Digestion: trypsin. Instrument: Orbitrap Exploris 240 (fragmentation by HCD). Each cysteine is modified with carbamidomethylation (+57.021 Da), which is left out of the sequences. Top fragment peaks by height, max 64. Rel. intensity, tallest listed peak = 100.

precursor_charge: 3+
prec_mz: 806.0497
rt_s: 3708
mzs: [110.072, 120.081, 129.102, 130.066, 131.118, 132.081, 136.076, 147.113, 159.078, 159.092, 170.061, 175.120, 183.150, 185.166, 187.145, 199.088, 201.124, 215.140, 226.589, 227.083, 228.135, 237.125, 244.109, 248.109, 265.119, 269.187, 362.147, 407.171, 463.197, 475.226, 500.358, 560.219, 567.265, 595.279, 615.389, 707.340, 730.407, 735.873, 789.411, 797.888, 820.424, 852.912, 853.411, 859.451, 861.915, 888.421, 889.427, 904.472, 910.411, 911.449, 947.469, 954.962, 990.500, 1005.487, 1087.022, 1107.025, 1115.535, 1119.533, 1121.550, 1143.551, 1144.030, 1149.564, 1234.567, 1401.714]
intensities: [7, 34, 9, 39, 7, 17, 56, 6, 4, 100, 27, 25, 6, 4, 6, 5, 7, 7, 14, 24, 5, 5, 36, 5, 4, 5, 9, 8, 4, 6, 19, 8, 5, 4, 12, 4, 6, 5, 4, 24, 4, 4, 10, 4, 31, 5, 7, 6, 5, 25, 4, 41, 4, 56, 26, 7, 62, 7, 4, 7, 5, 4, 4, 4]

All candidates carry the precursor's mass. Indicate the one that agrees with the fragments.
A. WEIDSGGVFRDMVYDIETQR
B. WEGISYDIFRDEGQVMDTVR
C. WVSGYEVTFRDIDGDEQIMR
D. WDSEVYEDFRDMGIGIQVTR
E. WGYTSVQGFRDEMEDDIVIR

Best fit: E
Looking at matched b and y ions, we get 2 for A, 2 for B, 2 for C, 2 for D and 17 for E.

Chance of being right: 99%
Assignments: 120.081 is Imm-F, 136.076 is Imm-Y, 159.092 is Imm-W, 175.120 is y1, 228.135 is internal VQ, 237.125 is internal YT-CO, 244.109 is b2, 265.119 is internal YT, 407.171 is b3, 500.358 is y4, 615.389 is y5, 730.407 is y6, 797.888 is y13²⁺, 852.912 is y14-H2O²⁺, 853.411 is y14-NH3²⁺, 859.451 is y7, 861.915 is y14²⁺, 911.449 is y15²⁺, 954.962 is y16²⁺, 990.500 is y8, 1005.487 is y17²⁺, 1087.022 is y18²⁺, 1107.025 is y19-NH3²⁺, 1115.535 is y19²⁺, 1119.533 is y9, 1234.567 is y10